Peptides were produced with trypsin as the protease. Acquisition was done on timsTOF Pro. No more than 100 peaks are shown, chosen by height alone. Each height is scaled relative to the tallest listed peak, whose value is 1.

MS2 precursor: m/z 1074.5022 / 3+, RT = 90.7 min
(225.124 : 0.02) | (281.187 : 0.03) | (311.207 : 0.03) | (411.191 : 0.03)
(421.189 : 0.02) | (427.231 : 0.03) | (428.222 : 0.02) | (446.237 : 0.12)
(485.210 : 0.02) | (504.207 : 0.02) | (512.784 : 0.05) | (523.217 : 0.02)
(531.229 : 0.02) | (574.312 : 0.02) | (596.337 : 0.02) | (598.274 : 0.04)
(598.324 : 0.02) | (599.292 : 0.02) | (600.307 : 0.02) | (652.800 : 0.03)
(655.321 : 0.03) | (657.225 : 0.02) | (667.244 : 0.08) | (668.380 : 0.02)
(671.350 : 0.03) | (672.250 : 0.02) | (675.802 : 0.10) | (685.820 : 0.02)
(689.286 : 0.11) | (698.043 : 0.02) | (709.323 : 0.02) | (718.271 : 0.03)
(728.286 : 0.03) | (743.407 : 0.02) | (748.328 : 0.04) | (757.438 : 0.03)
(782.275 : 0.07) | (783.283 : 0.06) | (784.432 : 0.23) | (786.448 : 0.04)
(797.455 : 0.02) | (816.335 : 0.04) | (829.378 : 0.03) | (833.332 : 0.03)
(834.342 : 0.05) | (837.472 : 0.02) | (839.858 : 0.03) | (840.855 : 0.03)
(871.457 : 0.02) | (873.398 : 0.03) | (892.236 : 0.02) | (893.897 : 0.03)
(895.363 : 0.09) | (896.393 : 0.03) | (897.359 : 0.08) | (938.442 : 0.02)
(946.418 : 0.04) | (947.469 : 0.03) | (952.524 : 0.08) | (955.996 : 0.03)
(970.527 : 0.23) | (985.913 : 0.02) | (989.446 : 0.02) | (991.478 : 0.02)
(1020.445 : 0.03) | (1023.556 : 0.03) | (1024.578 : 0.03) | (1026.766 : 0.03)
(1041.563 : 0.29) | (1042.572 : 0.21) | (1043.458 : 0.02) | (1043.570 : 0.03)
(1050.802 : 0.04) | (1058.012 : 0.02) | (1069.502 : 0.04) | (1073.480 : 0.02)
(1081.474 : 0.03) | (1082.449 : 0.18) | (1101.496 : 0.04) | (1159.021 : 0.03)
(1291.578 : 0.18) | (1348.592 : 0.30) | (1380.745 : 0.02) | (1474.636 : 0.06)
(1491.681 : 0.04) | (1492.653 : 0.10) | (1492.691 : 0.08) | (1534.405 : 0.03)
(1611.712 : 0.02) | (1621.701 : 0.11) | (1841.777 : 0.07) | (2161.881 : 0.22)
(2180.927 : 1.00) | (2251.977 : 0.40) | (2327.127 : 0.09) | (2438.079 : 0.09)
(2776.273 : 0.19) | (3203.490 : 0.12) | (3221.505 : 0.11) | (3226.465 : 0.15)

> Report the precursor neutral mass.
It comes to 3220.485 Da, via (m/z − 1.00728) × 3.

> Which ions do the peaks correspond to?
y3 +NC[Carbamidomethyl]K = 421.19, y5 +DM = 667.24, y6 +D = 782.28, y7 +L = 895.36, y10 +PIW = 1291.58, y11 +G = 1348.59, y13 +GS = 1492.65, y14 +E = 1621.70, y15^2 +G = 839.86, y16 +Y = 1841.78, y20 = 2180.93, y21 +A = 2251.98, y23 +SV = 2438.08, y27 = 2776.27, b4 = 446.24, b6 +PG = 600.31, b7 +A = 671.35, b8 +I = 784.43, b9 +S = 871.46, b10 +V = 970.53, b11 +A = 1041.56, b15 = 1380.75, b24 = 2327.13, y12-H2O^2 = 709.32, y13-H2O = 1474.64, y20-NH3^2 = 1082.45, b2-NH3 = 225.12, b4-H2O = 428.22, b10-H2O = 952.52, b11-H2O = 1023.56, parent = 3221.51, y6 13C = 783.28, b11 13C = 1042.57, b11 13C2 = 1043.57

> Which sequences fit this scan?
QLGFPGAISVAPGGQYGEGSGPIWLDDMNC[Carbamidomethyl]K
Confidence: secure

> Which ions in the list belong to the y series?
y3, y5, y6, y7, y10, y11, y13, y14, y15, y16, y20, y21, y23 and y27.

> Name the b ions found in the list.
b4, b6, b7, b8, b9, b10, b11, b15 and b24.

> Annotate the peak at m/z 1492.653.
That peak, m/z 1492.653, is y13: the last 13 residues (GSGPIWLDDMNCK), charge 1+.